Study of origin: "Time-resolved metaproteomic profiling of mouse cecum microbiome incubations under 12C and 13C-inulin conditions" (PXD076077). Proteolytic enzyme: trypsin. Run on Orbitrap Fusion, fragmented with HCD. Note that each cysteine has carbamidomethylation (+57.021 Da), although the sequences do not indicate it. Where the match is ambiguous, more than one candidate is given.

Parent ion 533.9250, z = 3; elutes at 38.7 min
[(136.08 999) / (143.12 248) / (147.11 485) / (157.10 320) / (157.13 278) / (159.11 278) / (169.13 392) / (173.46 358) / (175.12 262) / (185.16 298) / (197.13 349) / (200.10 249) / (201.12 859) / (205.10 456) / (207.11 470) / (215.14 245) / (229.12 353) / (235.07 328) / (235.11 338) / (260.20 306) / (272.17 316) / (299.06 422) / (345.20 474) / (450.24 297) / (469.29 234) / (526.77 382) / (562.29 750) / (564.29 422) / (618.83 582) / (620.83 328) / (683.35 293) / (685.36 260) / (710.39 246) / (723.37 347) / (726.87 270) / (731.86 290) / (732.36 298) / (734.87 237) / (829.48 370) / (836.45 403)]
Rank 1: M(ox)SELATFDFNRPR (secure)
Error: +1.3 ppm; Share of listed intensity explained: 26%; Bonds covered: 8 of 12; Neutral mass: 1598.753 Da
Marked peaks: 175.12 is y1+ | 235.07 is b2+ | 272.17 is y2+ | 345.20 is y5++ | 526.77 is y8++ | 562.29 is y9++ | 618.83 is y10++ | 683.35 is y11++ | 726.87 is y12++ | 732.36 is b7-CH4SO+